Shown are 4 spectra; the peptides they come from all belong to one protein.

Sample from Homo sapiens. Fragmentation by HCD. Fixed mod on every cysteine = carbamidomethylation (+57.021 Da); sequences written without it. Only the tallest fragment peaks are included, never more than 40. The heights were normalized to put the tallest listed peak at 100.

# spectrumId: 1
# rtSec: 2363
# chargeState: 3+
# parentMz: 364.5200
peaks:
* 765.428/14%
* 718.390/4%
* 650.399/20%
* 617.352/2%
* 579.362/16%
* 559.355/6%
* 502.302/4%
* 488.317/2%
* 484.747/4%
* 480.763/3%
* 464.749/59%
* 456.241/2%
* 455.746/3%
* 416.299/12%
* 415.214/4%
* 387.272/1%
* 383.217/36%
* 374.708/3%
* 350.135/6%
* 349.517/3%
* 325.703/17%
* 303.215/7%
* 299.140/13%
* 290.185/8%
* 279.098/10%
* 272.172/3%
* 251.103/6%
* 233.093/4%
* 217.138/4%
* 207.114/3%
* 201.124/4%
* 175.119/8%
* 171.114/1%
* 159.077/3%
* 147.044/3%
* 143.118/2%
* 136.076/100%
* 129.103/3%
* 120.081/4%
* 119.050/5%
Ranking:
1. YYDAYLKR, probability 90%
Annotated peaks: 136.076 = immonium Y, 175.119 = y1, 251.103 = int(YD-CO), 279.098 = int(YD), 290.185 = y4 2+, 299.140 = a2, 303.215 = y2, 325.703 = y5 2+, 350.135 = int(YDA), 374.708 = y6-NH3 2+, 383.217 = y6 2+, 416.299 = y3, 455.746 = y7-H2O 2+, 464.749 = y7 2+, 579.362 = y4, 650.399 = y5, 765.428 = y6

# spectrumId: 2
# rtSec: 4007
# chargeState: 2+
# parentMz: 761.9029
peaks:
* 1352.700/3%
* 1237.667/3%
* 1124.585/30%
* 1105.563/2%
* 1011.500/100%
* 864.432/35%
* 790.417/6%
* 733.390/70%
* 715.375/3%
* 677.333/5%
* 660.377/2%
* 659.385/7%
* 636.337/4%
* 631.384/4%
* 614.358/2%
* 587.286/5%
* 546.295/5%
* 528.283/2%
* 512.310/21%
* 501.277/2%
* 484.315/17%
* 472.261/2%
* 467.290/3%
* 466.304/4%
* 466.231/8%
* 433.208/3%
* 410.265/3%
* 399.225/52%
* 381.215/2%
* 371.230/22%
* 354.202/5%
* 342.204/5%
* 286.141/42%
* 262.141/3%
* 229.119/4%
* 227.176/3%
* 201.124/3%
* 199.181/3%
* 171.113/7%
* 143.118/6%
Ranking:
1. GLDLIFMPGLGFDK, probability 99%
Annotated peaks: 143.118 = a2, 171.113 = b2, 199.181 = int(LI-CO), 201.124 = int(LD-CO), 227.176 = int(LI), 229.119 = int(LD), 262.141 = y2, 286.141 = b3, 342.204 = int(LDL), 371.230 = a4, 381.215 = b4-H2O, 399.225 = b4, 433.208 = int(LGFD), 466.231 = y4, 472.261 = int(PGLGF), 484.315 = a5, 512.310 = b5, 587.286 = int(PGLGFD), 631.384 = a6, 636.337 = y6, 659.385 = b6, 715.375 = y7-H2O, 733.390 = y7, 790.417 = b7, 864.432 = y8, 1011.500 = y9, 1124.585 = y10, 1237.667 = y11, 1352.700 = y12

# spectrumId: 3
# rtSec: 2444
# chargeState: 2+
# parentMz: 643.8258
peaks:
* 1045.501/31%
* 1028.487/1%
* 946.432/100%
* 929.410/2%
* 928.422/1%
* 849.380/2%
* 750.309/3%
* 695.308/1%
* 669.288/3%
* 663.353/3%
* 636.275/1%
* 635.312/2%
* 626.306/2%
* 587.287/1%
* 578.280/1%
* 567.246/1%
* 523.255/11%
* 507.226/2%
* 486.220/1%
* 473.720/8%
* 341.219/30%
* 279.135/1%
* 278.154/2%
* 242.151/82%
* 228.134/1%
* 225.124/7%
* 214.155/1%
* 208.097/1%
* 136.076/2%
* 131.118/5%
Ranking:
1. LQVPVNENDMK, probability 99%
Annotated peaks: 214.155 = a2, 225.124 = b2-NH3, 228.134 = int(QV), 242.151 = b2, 278.154 = y2, 341.219 = b3, 473.720 = y8 2+, 507.226 = y4, 523.255 = y9 2+, 578.280 = y10-H2O 2+, 587.287 = y10 2+, 635.312 = p-NH3 2+, 669.288 = int(PVNEND), 750.309 = y6, 849.380 = y7, 928.422 = y8-H2O, 929.410 = y8-NH3, 946.432 = y8, 1045.501 = y9

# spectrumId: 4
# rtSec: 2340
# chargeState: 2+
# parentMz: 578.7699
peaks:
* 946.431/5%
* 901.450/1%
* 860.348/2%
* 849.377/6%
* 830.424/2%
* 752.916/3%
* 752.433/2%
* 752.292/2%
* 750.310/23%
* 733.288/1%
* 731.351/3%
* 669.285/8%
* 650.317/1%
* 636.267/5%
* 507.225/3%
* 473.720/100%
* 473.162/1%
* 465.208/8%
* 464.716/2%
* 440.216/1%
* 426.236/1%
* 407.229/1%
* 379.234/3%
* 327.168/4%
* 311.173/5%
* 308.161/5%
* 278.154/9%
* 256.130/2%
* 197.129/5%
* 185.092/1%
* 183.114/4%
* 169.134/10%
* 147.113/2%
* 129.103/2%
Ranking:
1. (pyro)-QVPVNENDMK, probability 99%
Annotated peaks: 129.103 = y1-H2O, 147.113 = y1, 169.134 = int(VP-CO), 183.114 = a2, 197.129 = int(VP), 278.154 = y2, 308.161 = b3, 311.173 = int(PVN), 379.234 = a4, 407.229 = b4, 440.216 = int(PVNE), 464.716 = y8-H2O 2+, 465.208 = y8-NH3 2+, 473.162 = int(NEND), 473.720 = y8 2+, 507.225 = y4, 636.267 = y5, 650.317 = b6, 669.285 = int(PVNEND), 733.288 = y6-NH3, 750.310 = y6, 849.377 = y7, 946.431 = y8

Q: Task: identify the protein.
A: 5-formyltetrahydrofolate cyclo-ligase (MTHFS, P49914).

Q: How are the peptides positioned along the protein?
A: GLDLIFMPGLGFDK (128-141), YYDAYLKR (152-159), LQVPVNENDMK (181-191), QVPVNENDMK (182-191).

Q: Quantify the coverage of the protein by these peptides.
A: They cover 33 of 203 residues (16%).